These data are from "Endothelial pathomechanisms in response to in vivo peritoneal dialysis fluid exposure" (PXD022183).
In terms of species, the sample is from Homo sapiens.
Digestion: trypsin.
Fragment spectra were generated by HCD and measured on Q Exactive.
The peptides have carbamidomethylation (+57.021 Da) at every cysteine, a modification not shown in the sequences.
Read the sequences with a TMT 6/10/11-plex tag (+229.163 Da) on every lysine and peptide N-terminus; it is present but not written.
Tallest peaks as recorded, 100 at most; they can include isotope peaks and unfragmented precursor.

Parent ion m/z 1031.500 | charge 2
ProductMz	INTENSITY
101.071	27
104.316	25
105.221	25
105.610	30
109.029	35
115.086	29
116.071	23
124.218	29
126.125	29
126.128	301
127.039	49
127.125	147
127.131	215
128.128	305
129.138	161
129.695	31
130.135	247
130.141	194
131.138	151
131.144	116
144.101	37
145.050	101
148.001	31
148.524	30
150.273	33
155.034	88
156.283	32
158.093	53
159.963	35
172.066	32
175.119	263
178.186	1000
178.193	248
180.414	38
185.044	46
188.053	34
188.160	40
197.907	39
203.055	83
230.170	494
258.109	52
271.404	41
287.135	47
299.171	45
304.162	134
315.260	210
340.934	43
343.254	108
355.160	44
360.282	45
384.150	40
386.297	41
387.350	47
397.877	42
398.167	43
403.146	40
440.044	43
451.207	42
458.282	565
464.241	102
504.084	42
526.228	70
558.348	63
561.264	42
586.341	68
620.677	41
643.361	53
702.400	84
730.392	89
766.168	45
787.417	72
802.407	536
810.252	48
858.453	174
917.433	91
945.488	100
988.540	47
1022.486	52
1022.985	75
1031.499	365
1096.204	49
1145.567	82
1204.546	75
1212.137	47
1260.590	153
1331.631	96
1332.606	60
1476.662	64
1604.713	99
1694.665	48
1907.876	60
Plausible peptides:
1) LDQGSGASAEDAAVQEER, probability 0.99
Theoretical neutral mass: 2060.9813 Da; Bond coverage: 14 of 17; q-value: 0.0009; Source protein: Perilipin-4 (PLIN4, Q96Q06); Protein positions: 1248-1265; Taxon: Homo sapiens; Order not shown by the fragments: A9-E10, A13-V14, Q15-E16
Fragment matches: 458.282 (b2); 802.407 (y7); 230.170 (tag ion); 1031.499 (p(2+)); 128.128 (tag reporter); 126.128 (tag reporter); 175.119 (y1); 130.135 (tag reporter); 127.131 (tag reporter); 315.260 (a1); 130.141 (tag reporter); 858.453 (b7); 129.138 (tag reporter); 1260.590 (b11); 131.138 (tag reporter); 127.125 (tag reporter); 304.162 (y2); 131.144 (tag reporter); 343.254 (b1); 945.488 (b8); 1604.713 (y16); 1331.631 (b12); 917.433 (y8); 730.392 (b5); 702.400 (a5); 1145.567 (b10); 1022.985 (p-NH3(2+)); 1204.546 (y11); 787.417 (b6); 586.341 (b3); 1476.662 (y15); 558.348 (a3); 1332.606 (y13); 158.093 (y1-NH3); 643.361 (b4); 258.109 (int(QE)); 1022.486 (p-H2O(2+)); 287.135 (y2-NH3); 299.171 (int(AVQ)); 561.264 (y4); 403.146 (int(SAED)); 126.125 (tag reporter); 101.071 (imm Q)